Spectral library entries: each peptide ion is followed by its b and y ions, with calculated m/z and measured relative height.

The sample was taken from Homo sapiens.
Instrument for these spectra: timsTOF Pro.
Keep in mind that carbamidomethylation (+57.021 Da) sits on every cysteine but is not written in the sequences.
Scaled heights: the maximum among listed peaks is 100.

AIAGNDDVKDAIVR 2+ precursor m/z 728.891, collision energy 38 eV
    274.187|76 (y2)
    313.187|79 (b4)
    387.271|73 (y3)
    458.309|68 (y4)
    542.257|58 (b6)
    573.336|100 (y5)
    657.284|67 (b7)
    701.430|76 (y6)
    800.499|50 (y7)
    884.447|29 (b9)
    915.526|78 (y8)
    999.474|92 (b10)
    1030.553|90 (y9)
    1144.596|86 (y10)
    1201.617|54 (y11)
    1272.654|62 (y12)

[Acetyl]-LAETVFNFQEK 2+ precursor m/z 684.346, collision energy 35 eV
    356.182|62 (b3)
    404.214|55 (y3)
    457.229|59 (b4)
    551.282|100 (y4)
    556.298|66 (b5)
    665.325|59 (y5)
    812.394|79 (y6)
    911.462|62 (y7)
    1012.510|44 (y8)
    1092.536|64 (b9)
    1141.552|70 (y9)
    1212.589|48 (y10)

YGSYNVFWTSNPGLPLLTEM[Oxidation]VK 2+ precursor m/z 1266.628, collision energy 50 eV
    246.181|78 (y2)
    471.187|24 (b4)
    522.259|53 (y4)
    623.307|100 (y5)
    684.299|64 (b6)
    736.391|22 (y6)
    831.367|75 (b7)
    946.528|95 (y8)
    1017.446|20 (b8)
    1116.633|78 (y10)
    1118.494|39 (b9)
    1205.526|21 (b10)
    1213.686|12 (y11)
    1319.569|61 (b11)
    1416.622|11 (b12)
    1473.643|11 (b13)
    1515.809|62 (y14)

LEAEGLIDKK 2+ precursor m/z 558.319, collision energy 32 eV
    243.134|70 (b2)
    275.208|32 (y2)
    314.171|19 (b3)
    390.235|40 (y3)
    443.214|8 (b4)
    500.235|14 (b5)
    503.319|40 (y4)
    613.319|25 (b6)
    616.403|24 (y5)
    673.424|72 (y6)
    726.403|24 (b7)
    802.467|44 (y7)
    841.430|27 (b8)
    873.504|100 (y8)
    1002.547|40 (y9)

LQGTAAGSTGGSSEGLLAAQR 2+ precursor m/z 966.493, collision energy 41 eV
    242.150|71 (b2)
    299.171|65 (b3)
    374.215|49 (y3)
    445.252|100 (y4)
    542.293|83 (b6)
    558.336|80 (y5)
    599.315|57 (b7)
    671.420|28 (y6)
    728.441|12 (y7)
    787.394|59 (b9)
    857.484|56 (y8)
    901.437|33 (b11)
    944.516|56 (y9)
    1088.569|26 (y11)
    1145.591|12 (y12)
    1246.639|24 (y13)
    1261.566|12 (b15)
    1333.671|24 (y14)
    1390.692|12 (y15)

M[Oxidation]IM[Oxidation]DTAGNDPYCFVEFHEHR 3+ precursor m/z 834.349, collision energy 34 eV
    261.127|31 (b2)
    312.178|30 (y2)
    363.178|14 (y5²⁺)
    408.162|29 (b3)
    427.699|46 (y6²⁺)
    441.220|35 (y3)
    477.233|48 (y7²⁺)
    523.189|79 (b4)
    550.767|36 (y8²⁺)
    578.279|28 (y4)
    624.237|63 (b5)
    630.783|39 (y9²⁺)
    695.274|30 (b6)
    712.314|55 (y10²⁺)
    725.348|99 (y5)
    752.295|44 (b7)
    760.841|65 (y11²⁺)
    818.354|33 (y12²⁺)
    854.390|70 (y6)
    866.338|33 (b8)
    875.376|34 (y13²⁺)
    903.886|67 (y14²⁺)
    939.405|100 (y15²⁺)
    953.459|24 (y7)
    981.365|28 (b9)
    989.929|13 (y16²⁺)
    1047.442|42 (y17²⁺)
    1095.434|23 (b18²⁺)
    1100.527|13 (y8)
    1120.960|72 (y18²⁺)
    1163.964|40 (b19²⁺)
    1177.502|25 (y19²⁺)
    1241.481|16 (b11)
    1260.558|23 (y9)
    1520.674|44 (y11)

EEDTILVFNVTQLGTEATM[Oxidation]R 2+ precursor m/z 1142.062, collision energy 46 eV
    374.119|37 (b3)
    423.202|90 (y3)
    475.167|79 (b4)
    494.239|61 (y4)
    588.251|34 (b5)
    701.335|100 (b6)
    781.351|76 (y7)
    800.404|84 (b7)
    894.435|85 (y8)
    947.472|18 (b8)
    1022.494|79 (y9)
    1123.541|16 (y10)
    1336.653|54 (y12)
    1582.789|98 (y14)

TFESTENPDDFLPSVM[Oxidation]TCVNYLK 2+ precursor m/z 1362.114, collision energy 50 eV
    378.166|76 (b3)
    465.198|72 (b4)
    537.303|67 (y4)
    566.246|93 (b5)
    636.372|100 (y5)
    695.288|14 (b6)
    796.402|38 (y6)
    809.331|40 (b7)
    897.450|31 (y7)
    906.384|94 (b8)
    1021.411|33 (b9)
    1143.554|31 (y9)
    1283.506|15 (b11)
    1327.638|56 (y11)
    1396.590|35 (b12)
    1440.723|82 (y12)
    1493.643|51 (b13)

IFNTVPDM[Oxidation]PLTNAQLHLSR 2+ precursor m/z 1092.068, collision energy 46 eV
    261.160|46 (b2)
    262.151|64 (y2)
    375.203|43 (b3)
    375.235|90 (y3)
    476.250|100 (b4)
    512.294|42 (y4)
    575.319|80 (b5)
    625.378|20 (y5)
    824.474|30 (y7)
    938.517|38 (y8)
    1039.564|83 (y9)
    1249.701|8 (y11)
    1608.816|20 (y14)

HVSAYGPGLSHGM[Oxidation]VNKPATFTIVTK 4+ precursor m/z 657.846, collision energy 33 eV
    237.135|100 (b2)
    248.160|16 (y2)
    324.167|41 (b3)
    347.229|31 (y3)
    356.674|36 (b7²⁺)
    385.185|37 (b8²⁺)
    395.204|48 (b4)
    460.313|47 (y4)
    485.243|53 (b10²⁺)
    489.287|53 (y9²⁺)
    553.334|70 (y10²⁺)
    558.267|59 (b5)
    561.361|32 (y5)
    582.283|19 (b12²⁺)
    615.289|28 (b6)
    655.801|37 (b13²⁺)
    705.335|21 (b14²⁺)
    708.429|21 (y6)
    712.341|34 (b7)
    761.919|29 (y14²⁺)
    762.357|12 (b15²⁺)
    769.363|53 (b8)
    809.477|33 (y7)
    826.404|65 (b16²⁺)
    830.448|18 (y15²⁺)
    873.964|28 (y16²⁺)
    880.514|30 (y8)
    882.447|30 (b9)
    969.479|25 (b10)
    977.567|58 (y9)
    1007.543|52 (y19²⁺)
    1034.507|35 (b20²⁺)
    1036.054|40 (y20²⁺)
    1105.662|21 (y10)
    1117.586|30 (y21²⁺)
    1310.595|25 (b13)

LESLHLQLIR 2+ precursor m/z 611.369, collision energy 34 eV
    243.134|63 (b2)
    330.166|92 (b3)
    529.346|68 (y4)
    580.309|100 (b5)
    642.430|11 (y5)
    892.573|57 (y7)
    979.605|66 (y8)

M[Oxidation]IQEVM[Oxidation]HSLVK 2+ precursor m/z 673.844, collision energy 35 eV
    246.181|55 (y2)
    261.127|77 (b2)
    359.265|19 (y3)
    389.185|12 (b3)
    446.297|100 (y4)
    518.228|70 (b4)
    583.356|22 (y5)
    617.296|34 (b5)
    730.392|44 (y6)
    764.332|45 (b6)
    829.460|10 (y7)
    958.503|43 (y8)
    988.423|31 (b8)
    1086.561|95 (y9)
    1101.507|22 (b9)
    1200.575|69 (b10)